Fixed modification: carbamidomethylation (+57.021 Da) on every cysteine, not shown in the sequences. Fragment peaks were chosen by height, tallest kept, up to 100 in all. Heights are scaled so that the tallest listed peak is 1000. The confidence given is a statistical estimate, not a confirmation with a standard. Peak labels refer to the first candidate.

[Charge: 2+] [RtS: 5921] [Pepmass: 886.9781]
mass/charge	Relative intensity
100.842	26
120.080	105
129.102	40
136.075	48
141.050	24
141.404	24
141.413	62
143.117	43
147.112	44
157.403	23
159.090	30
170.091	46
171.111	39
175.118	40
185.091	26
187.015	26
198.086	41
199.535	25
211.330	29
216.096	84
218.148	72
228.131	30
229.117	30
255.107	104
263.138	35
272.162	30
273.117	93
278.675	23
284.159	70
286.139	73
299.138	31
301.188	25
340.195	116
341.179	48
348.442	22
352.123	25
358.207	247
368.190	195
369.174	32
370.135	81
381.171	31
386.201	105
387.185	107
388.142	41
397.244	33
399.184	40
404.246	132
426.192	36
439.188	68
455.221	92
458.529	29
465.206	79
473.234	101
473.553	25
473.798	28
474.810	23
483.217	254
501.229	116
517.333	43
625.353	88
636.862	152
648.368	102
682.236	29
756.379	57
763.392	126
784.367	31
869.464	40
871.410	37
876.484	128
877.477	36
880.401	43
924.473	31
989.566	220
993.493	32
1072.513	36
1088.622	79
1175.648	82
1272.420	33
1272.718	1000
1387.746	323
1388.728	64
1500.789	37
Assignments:
y1 +K	147.112
y2 +A	218.148
y4 +SV	404.246
y5 +I	517.333
y6 +M	648.368
y7 +D	763.392
y8 +L	876.484
y9 +L	989.566
y10 +V	1088.622
y11 +S	1175.648
y12 +P	1272.718
y12^2	636.862
y13 +D	1387.746
b3 +GGT	216.096
b4 +G	273.117
b5 +L	386.201
b6 +D	501.229
b9 +PSV	784.367
y1-18	129.102
b3-18	198.086
b4-18	255.107
b5-18	368.190
b6-18	483.217
a5	358.207
a6	473.234
a9	756.379
int(GL-28)	143.117
int(GL)	171.111
int(PS)	185.091
int(LD)	229.117
int(PSV)	284.159
int(GLD)	286.139
int(TGLD)	387.185
int(PSVL)	397.244
int(DPSV)	399.184
int(PSVLLD)	625.353
Candidate sequences:
1. GGTGLDPSVLLDMISVAK (prob. 99%)
Mods: none
Elemental formula: C77H133N19O26S
Precursor error: +1.5 ppm
Share of listed intensity explained: 71%
Neutral mass: 1771.942 Da

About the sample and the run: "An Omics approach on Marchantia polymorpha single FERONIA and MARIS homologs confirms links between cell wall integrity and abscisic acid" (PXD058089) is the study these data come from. The sample was prepared from Marchantia polymorpha. Conditions of this sample: run type: fraction series; material: thallus with rhizoids; pooled conditions: Tak-1, Tak-2, Mpfer-1, Mpmri-1; extract: strong cation exchange fractionation; fraction: SCX fraction 5. Digested with trypsin. Instrument and fragmentation method: Q Exactive Plus, HCD.